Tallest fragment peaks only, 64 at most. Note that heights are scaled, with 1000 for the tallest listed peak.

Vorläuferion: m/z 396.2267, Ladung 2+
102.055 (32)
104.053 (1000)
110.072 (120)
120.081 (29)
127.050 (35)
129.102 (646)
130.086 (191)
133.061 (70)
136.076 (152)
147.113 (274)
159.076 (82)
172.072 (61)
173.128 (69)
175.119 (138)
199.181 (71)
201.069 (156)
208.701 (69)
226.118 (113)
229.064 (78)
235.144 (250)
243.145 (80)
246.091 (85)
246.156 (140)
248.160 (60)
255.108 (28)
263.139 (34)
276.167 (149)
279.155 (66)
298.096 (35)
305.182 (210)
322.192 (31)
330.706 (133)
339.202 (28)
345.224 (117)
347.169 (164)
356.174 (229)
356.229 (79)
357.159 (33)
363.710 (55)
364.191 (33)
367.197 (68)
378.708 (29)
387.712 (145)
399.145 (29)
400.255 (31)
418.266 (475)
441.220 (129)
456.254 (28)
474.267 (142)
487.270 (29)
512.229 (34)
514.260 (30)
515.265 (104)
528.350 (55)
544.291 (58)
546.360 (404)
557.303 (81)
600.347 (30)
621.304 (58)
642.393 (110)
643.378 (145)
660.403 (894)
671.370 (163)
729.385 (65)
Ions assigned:
147.11	y1
248.16	y2
305.18	y3
418.27	y4
546.36	y5
660.40	y6
330.71	y6++
246.09	b2
487.27	b4
544.29	b5
129.10	y1-H2O
130.09	y1-NH3
400.26	y4-H2O
528.35	y5-H2O
642.39	y6-H2O
643.38	y6-NH3
322.19	y6-NH3++
229.06	b2-NH3
356.17	b3-H2O
357.16	b3-NH3
387.71	precursor-NH3++
159.08	internal GT
243.15	internal NK
356.23	internal NKL
104.05	immonium M
Proposed peptide: MNKLGTK, 0.99
PTMs: none
Mass error: +2.2 ppm
Explained intensity: 63%
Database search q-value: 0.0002
Protein: Caveolae-associated protein 2 (CAVIN2, O95810)
Protein positions: 255-261
Observed mass: 790.439 Da

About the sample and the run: Origin (species): Homo sapiens. The protease used was trypsin. Data were collected with HCD fragmentation on Q Exactive.